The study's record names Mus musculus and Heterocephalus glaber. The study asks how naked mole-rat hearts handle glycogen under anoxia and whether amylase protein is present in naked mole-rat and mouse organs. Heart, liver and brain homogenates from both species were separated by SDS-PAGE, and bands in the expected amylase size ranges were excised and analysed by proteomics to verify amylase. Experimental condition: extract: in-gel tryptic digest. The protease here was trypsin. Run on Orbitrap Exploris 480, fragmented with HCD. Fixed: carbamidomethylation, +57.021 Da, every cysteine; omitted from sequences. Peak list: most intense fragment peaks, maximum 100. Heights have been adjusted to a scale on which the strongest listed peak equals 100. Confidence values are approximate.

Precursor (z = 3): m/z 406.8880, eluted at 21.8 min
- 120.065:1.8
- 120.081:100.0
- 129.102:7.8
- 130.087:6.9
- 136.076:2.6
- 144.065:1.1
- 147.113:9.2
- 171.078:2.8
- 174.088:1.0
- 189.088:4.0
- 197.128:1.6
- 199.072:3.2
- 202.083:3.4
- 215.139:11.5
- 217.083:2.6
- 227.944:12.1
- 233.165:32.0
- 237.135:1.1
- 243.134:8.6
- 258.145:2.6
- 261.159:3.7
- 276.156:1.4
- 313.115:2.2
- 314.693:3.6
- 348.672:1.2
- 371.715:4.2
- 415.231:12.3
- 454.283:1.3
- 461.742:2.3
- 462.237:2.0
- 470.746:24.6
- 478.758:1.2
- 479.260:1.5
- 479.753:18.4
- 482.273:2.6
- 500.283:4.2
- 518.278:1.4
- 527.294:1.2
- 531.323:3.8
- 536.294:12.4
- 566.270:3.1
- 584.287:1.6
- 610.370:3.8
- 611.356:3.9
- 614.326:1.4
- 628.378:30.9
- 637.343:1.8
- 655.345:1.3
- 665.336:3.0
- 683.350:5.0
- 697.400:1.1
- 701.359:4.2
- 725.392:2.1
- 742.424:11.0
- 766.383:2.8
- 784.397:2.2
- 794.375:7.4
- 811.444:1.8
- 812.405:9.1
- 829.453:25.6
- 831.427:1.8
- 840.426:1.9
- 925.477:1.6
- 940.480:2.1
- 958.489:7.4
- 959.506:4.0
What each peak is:
ion	m/z
y_1	147.113
y_2	276.156
y_4	531.323
y_5	628.378
y_5 2+	314.693
y_6	742.424
y_6 2+	371.715
y_7	829.453
y_7 2+	415.231
y_8	958.489
y_8 2+	479.753
y_9 2+	536.294
b_2	261.159
y_1-H2O	129.102
y_1-NH3	130.087
y_2-H2O	258.145
y_5-H2O	610.370
y_5-NH3	611.356
y_6-NH3	725.392
y_7-H2O	811.444
y_8-H2O	940.480
y_8-H2O 2+	470.746
y_9-H2O 2+	527.294
a_2	233.165
SN-CO internal	174.088
ES-CO internal	189.088
ES-H2O internal	199.072
SN internal	202.083
LE-CO internal	215.139
ES internal	217.083
LE internal	243.134
PRVE internal	482.273
immonium F	120.081
Best hit: FLESNPRVEK (confidence 99%)
Mods: none
Molecular formula: C54H87N15O17
Error: +1.4 ppm
Matched intensity: 80%
Measured neutral mass: 1217.642 Da
Residues whose order the peaks leave open: R7-V8